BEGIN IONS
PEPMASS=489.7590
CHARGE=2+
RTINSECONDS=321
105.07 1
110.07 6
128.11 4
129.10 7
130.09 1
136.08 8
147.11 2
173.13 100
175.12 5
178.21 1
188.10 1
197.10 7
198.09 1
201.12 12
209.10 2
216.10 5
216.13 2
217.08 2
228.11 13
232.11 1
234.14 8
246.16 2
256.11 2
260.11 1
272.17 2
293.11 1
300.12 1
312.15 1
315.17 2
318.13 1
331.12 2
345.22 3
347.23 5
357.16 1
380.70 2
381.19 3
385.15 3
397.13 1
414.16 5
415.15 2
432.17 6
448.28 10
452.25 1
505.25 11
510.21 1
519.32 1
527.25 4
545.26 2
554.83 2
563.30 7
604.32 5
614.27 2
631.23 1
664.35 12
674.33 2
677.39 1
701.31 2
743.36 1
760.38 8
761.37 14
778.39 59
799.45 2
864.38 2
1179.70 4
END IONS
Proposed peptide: SINTDTLSK
Match confidence: 99%
Close rivals: -
Modifications: none
Theoretical neutral mass: 977.5029 Da
Precursor mass error: +0.5 ppm
Bond coverage: 7 of 8
Neutral mass: 977.503 Da
Order taken from the database: S1-I2
Assignments:
129.10,y(1)-H2O
130.09,y(1)-NH3
147.11,y(1)
173.13,a(2)
188.10,internal NT-CO
198.09,internal NT-H2O
201.12,b(2)
216.10,internal NT
216.13,y(2)-H2O
217.08,internal TD
234.14,y(2)
300.12,internal TDT-H2O
315.17,b(3)
318.13,internal TDT
331.12,internal NTD
347.23,y(3)
380.70,y(7)-H2O 2+
381.19,y(7)-NH3 2+
432.17,internal NTDT
448.28,y(4)
563.30,y(5)
614.27,b(6)-H2O
664.35,y(6)
760.38,y(7)-H2O
761.37,y(7)-NH3
778.39,y(7)

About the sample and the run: Protease: trypsin. Instrument: Orbitrap Fusion Lumos.